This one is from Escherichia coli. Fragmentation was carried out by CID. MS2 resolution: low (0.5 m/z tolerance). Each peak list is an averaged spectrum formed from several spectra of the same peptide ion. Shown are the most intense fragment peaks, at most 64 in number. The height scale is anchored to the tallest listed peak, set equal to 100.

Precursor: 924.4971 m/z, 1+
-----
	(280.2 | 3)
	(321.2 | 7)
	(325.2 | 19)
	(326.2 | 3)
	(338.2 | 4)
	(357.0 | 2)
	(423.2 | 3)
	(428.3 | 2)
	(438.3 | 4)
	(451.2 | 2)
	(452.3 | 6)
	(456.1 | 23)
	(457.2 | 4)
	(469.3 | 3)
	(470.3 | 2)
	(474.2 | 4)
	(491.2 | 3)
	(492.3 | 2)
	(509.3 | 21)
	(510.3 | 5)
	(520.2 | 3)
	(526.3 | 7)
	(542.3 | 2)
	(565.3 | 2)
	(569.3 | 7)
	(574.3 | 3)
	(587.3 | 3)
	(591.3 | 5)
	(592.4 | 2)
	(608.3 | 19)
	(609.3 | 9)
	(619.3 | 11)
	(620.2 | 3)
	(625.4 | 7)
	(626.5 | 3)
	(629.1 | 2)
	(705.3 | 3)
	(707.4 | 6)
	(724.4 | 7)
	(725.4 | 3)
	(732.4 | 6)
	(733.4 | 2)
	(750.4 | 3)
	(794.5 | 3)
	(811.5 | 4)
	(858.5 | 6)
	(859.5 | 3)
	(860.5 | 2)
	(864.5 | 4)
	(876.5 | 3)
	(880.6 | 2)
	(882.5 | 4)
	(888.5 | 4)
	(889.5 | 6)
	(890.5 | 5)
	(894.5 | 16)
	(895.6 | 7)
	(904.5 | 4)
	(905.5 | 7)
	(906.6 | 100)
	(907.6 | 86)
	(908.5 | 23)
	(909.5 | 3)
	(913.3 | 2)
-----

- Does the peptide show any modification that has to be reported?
  No reportable modification.

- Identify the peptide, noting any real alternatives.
  ISVVGMYR - 99%

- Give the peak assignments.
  [(456.1, "b5"), (457.2, "b5+i"), (509.3, "y4-NH3"), (510.3, "y4-NH3+i"), (608.3, "y5-NH3"), (609.3, "y5-NH3+i"), (906.6, "parent-H2O")]

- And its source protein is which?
  Uracil phosphoribosyltransferase (upp, P0A8F0), residues 96 to 103.